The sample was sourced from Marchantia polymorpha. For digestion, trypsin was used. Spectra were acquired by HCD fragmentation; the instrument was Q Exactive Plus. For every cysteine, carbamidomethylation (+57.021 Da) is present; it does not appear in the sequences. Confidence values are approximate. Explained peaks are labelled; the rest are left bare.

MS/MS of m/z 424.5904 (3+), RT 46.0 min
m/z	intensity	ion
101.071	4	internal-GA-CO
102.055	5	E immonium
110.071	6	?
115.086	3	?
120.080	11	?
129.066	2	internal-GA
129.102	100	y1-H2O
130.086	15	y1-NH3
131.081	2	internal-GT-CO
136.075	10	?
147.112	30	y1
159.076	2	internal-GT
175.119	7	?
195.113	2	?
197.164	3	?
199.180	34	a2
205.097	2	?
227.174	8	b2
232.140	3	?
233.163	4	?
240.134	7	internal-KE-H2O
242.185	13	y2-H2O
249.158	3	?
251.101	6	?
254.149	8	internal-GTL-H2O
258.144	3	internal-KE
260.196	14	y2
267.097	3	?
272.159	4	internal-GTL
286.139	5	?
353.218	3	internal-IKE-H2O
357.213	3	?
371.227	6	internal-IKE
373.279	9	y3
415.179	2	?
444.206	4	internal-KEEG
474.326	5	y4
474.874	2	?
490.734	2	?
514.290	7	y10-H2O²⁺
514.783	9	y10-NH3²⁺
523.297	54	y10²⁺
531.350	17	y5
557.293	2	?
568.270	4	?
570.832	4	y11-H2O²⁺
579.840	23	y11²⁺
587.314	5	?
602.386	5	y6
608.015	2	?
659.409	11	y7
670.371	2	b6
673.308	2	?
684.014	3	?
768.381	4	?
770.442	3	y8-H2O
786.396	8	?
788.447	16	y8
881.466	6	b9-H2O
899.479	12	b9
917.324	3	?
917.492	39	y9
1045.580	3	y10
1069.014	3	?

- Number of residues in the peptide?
  12 amino acid residues.

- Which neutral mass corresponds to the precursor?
  By the relation M = (m/z − 1.00728) × 3, M is 1270.749 Da.

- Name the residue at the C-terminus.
  K, lysine.

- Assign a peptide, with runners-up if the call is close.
  IIKEEGAGTLLK
Certainty: 0.99
Could also be: none